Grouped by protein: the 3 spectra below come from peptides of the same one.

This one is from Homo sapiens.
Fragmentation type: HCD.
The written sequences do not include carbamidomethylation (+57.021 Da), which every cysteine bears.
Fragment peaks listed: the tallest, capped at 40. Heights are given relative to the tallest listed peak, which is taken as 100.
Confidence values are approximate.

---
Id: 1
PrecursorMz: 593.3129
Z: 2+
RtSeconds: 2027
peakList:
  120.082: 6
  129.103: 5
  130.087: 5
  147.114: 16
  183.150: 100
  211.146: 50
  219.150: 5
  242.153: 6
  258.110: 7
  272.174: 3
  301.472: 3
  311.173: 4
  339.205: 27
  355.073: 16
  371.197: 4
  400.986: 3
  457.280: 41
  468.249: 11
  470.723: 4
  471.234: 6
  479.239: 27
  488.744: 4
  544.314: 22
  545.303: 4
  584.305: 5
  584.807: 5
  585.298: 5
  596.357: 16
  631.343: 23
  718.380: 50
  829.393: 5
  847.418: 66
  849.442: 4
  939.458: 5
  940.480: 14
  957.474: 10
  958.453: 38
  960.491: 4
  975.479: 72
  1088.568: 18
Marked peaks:
147.114: y1 +K
457.280: y5
544.314: y6 +S
631.343: y7 +S
718.380: y8 +S
847.418: y9 +E
975.479: y10 +Q
1088.568: y11 +L
211.146: b2 +PL
339.205: b3 +Q
468.249: b4 +E
129.103: y1-H2O
130.087: y1-NH3
957.474: y10-H2O
958.453: y10-NH3
479.239: y10-H2O++
183.150: a2
584.305: parent-H2O++
584.807: parent-NH3++
242.153: internal-LQ
258.110: internal-QE
311.173: internal-PGGV
371.197: internal-LQE
Peptide matches:
1) PLQESSSPGGVK	99%

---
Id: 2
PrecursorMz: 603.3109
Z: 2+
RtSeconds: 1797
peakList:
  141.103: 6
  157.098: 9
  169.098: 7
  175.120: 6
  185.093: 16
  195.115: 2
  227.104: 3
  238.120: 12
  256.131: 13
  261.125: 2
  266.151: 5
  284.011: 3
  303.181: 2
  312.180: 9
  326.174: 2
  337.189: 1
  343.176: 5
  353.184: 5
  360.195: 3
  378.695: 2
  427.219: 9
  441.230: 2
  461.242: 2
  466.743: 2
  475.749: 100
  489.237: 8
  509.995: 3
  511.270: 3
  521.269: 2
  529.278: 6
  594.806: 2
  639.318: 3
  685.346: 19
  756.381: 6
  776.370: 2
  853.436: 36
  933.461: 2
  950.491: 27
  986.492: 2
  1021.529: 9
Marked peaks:
175.120: y1 +R
312.180: y2 +H
685.346: y5 +PFE
343.176: y5++
756.381: y6 +A
378.695: y6++
853.436: y7 +P
427.219: y7++
950.491: y8 +P
475.749: y8++
1021.529: y9 +A
511.270: y9++
185.093: b2 +SP
256.131: b3 +A
353.184: b4 +P
933.461: y8-NH3
466.743: y8-H2O++
238.120: b3-H2O
157.098: a2
141.103: internal-PA-CO
169.098: internal-PA
195.115: internal-PP
266.151: internal-PAP
337.189: internal-APPA
639.318: internal-PPAPFE
Peptide matches:
1) SPAPPAPFEHR	99%

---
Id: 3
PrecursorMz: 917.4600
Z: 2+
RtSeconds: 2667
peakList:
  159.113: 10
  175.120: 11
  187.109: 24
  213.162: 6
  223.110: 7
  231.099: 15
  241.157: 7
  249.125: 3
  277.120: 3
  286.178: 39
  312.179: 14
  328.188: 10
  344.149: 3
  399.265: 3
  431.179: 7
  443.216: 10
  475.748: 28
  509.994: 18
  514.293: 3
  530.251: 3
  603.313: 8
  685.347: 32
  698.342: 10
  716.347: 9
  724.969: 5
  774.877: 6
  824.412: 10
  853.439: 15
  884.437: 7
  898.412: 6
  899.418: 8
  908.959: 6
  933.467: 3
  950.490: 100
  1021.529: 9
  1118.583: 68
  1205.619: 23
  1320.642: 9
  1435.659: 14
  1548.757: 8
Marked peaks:
175.120: y1 +R
312.179: y2 +H
685.347: y5 +PFE
853.439: y7 +PA
950.490: y8 +P
475.748: y8++
1021.529: y9 +A
1118.583: y10 +P
1205.619: y11 +S
603.313: y11++
1320.642: y12 +D
1435.659: y13 +D
1548.757: y14 +L
774.877: y14++
824.412: y15++ +V
187.109: b2 +SV
286.178: b3 +V
399.265: b4 +L
514.293: b5 +D
716.347: b7 +DS
884.437: b9 +PA
933.467: y8-NH3
698.342: b7-H2O
159.113: a2
908.959: parent-NH3++
213.162: internal-VL
249.125: internal-FE-CO
277.120: internal-FE
328.188: internal-VLD
344.149: internal-LDD
431.179: internal-LDDS
443.216: internal-VLDD
Peptide matches:
1) SVVLDDSPAPPAPFEHR	90%

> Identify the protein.
Myosin light chain kinase 3 (MYLK3, Q32MK0).

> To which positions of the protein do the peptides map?
PLQESSSPGGVK (402-413), SVVLDDSPAPPAPFEHR (484-500), SPAPPAPFEHR (490-500).

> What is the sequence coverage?
In residues: 29 of 819, or 4%.